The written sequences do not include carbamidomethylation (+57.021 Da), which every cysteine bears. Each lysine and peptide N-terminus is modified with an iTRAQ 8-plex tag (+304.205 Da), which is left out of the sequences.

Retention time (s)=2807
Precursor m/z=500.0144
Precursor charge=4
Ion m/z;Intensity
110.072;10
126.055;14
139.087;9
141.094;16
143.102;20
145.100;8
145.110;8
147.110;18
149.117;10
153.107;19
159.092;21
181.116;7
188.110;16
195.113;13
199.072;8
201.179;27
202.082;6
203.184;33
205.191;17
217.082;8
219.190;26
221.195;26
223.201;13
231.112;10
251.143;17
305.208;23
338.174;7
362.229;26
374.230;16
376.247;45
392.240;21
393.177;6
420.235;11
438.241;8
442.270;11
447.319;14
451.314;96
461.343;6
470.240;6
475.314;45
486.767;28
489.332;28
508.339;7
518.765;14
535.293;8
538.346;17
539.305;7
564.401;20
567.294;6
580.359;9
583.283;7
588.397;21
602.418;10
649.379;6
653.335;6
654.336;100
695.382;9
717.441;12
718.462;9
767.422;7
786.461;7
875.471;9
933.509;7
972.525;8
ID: SFDIPPPPM[+15.9949]DEK (confidence 0.99)
Molecular formula: C76[13C]14H141N19[15N]2O27S
Monoisotopic mass: 1996.0437 Da
Precursor error: -7.6 ppm
Bonds covered: 10 of 11
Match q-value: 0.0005
Observed mass: 1996.028 Da
Peak annotations:
392.240 b(1)
438.241 y(5)-64(2+)
451.314 y(1)
470.240 y(5)(2+)
486.767 y(6)-64(2+)
518.765 y(6)(2+)
535.293 y(7)-64(2+)
539.305 b(2)
567.294 y(7)(2+)
580.359 y(2)
654.336 b(3)
695.382 y(3)
767.422 b(4)
875.471 y(5)-64
972.525 y(6)-64

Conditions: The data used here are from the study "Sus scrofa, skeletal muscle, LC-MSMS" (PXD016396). This sample is of Sus scrofa domesticus origin. The proteins underwent trypsin digestion. Fragmentation by HCD; spectra measured on Orbitrap Fusion.